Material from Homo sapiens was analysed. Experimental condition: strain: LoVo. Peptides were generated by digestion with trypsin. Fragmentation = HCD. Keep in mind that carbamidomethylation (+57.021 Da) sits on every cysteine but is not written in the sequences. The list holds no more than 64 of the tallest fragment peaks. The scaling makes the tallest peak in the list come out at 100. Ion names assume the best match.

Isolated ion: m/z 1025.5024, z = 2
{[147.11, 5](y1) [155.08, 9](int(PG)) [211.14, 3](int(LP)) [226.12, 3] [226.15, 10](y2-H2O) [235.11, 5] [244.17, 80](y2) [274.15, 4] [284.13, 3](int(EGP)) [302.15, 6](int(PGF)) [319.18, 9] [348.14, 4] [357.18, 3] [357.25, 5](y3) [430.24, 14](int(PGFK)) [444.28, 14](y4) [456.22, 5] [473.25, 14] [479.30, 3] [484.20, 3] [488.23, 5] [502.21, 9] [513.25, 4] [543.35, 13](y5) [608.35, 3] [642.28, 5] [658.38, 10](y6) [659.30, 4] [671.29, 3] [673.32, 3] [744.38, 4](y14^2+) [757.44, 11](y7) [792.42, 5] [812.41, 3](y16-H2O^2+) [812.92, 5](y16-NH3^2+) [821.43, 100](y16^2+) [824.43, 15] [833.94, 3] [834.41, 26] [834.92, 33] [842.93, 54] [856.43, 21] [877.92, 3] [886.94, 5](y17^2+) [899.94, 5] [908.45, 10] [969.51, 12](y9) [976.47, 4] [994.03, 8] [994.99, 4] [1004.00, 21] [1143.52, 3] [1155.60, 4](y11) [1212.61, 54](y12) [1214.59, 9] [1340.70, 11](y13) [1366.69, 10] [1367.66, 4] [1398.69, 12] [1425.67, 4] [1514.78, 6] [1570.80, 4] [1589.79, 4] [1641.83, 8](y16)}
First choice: (+43.01)-FSMPGFKGEGPDVDVSLPK
Confidence: strong
Could also be: none
Chemical formula: C92H140N22O29S
Precursor error: +1.2 ppm
Neutral mass: 2048.990 Da